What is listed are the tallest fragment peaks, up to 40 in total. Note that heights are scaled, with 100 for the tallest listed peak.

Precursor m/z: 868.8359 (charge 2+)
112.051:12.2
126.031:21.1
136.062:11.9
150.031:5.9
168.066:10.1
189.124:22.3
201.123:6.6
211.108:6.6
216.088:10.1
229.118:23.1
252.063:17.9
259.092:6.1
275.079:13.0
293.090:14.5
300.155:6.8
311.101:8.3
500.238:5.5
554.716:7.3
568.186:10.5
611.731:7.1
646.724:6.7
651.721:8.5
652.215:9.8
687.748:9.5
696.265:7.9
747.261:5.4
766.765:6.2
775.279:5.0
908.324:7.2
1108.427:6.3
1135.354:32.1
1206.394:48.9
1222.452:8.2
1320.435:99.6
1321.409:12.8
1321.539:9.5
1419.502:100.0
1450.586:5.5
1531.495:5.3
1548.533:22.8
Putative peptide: DDLDDHS(+79.97)QEANVEVA
Confidence: 0.90
Chemical formula: C66H102N19O34P; Calculated monoisotopic mass: 1735.6574 Da; Intensity explained: 63%; Bond coverage: 5 of 14; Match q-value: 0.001; Protein match: Uncharacterized protein (A0A913XN03); Residues: 147-161; Species: Exaiptasia diaphana; Stretches of unproven order: D1-E9, V14-A15
Peak assignments:
112.051:12.2 ?
126.031:21.1 ?
136.062:11.9 ?
150.031:5.9 ?
168.066:10.1 ?
189.124:22.3 y2
201.123:6.6 internal DL-28
211.108:6.6 ?
216.088:10.1 ?
229.118:23.1 internal DL
252.063:17.9 ?
259.092:6.1 ?
275.079:13.0 ?
293.090:14.5 ?
300.155:6.8 y3-18
311.101:8.3 ?
500.238:5.5 ?
554.716:7.3 b10-98^2
568.186:10.5 b9^2
611.731:7.1 b11-98^2
646.724:6.7 ?
651.721:8.5 b11-18^2
652.215:9.8 ?
687.748:9.5 ?
696.265:7.9 ?
747.261:5.4 ?
766.765:6.2 ?
775.279:5.0 ?
908.324:7.2 ?
1108.427:6.3 ?
1135.354:32.1 b9
1206.394:48.9 b10
1222.452:8.2 b11-98
1320.435:99.6 b11
1321.409:12.8 ?
1321.539:9.5 ?
1419.502:100.0 b12
1450.586:5.5 ?
1531.495:5.3 ?
1548.533:22.8 b13

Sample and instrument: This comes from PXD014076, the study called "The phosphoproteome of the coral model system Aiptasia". Species of origin: Exaiptasia diaphana. Phosphoproteomics of the sea anemone Aiptasia comparing aposymbiotic (symbiont-free) and symbiotic anemones. Experimental condition: material: whole anemones; extract: TiO2 phosphopeptide enrichment after high pH fractionation. Protein digestion was performed with trypsin. Note that fragments of known charge are reported as if singly charged.